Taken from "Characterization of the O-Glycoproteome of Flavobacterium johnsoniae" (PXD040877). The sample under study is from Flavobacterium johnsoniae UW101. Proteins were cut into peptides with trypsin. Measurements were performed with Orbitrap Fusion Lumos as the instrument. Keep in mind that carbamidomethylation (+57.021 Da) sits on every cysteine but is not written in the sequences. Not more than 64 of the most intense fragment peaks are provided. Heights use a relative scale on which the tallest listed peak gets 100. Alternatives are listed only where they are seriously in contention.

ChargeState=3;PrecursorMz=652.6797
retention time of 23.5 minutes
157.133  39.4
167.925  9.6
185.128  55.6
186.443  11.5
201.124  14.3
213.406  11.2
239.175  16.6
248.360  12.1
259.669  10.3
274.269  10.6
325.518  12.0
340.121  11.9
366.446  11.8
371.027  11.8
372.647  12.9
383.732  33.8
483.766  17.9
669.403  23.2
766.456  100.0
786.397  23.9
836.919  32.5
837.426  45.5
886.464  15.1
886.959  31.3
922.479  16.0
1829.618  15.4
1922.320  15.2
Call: LAVTNNYDNGKPPATRPK
Match confidence: 90%
Could also be: none
Mods: none
Precursor mass error: -2.7 ppm
Intensity explained: 67%
Bonds covered: 5 of 17
Source protein: PKD domain-containing protein (Fjoh_1272, A5FKG3)
Order not shown by the fragments: L1-A2, N5-K11, P13-K18
Labelled peaks: y6 (669.403), y7 (766.456), y7 2+ (383.732), y14 2+ (786.397), y15 2+ (836.919), y16 2+ (886.464), b2 (185.128), a2 (157.133), internal VT (201.124), y15 2+ isotope (837.426), y16 2+ isotope (886.959)